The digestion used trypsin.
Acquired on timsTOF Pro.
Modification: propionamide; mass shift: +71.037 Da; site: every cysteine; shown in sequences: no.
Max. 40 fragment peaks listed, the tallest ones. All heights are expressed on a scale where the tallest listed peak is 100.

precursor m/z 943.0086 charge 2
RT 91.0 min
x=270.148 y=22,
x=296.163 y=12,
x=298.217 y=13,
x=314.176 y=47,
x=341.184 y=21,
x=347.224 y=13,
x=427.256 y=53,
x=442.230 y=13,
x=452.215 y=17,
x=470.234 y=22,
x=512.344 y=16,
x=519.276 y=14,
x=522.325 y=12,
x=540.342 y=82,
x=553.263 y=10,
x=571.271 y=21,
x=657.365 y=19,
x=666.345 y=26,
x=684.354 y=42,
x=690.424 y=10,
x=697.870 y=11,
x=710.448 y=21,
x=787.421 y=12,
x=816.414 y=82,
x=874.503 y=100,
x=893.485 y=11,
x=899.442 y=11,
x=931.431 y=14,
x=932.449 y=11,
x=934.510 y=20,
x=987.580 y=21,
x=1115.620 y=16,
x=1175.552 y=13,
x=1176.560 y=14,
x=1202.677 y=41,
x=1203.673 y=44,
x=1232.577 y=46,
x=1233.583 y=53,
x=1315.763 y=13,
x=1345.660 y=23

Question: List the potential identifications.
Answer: ELAILLGMLDPAEKDEK, firm, 99%

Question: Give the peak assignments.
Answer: {"b3-H2O": 296.163, "b3": 314.176, "b4": 427.256, "a5": 512.344, "y4": 519.276, "b5-H2O": 522.325, "b5": 540.342, "b7": 710.448, "y7": 816.414, "y8": 931.431, "y10": 1175.552, "y10 isotope": 1176.560, "y11": 1232.577, "y11 isotope": 1233.583, "y12": 1345.660}
Probable co-eluting peptide: TPAAETLSQLGQTLQSLK [z=2] - b4 341.184, b6 571.271, b7 684.354, y8 874.503, b9 899.442, y9 987.580, y11 1202.677, y12 1315.763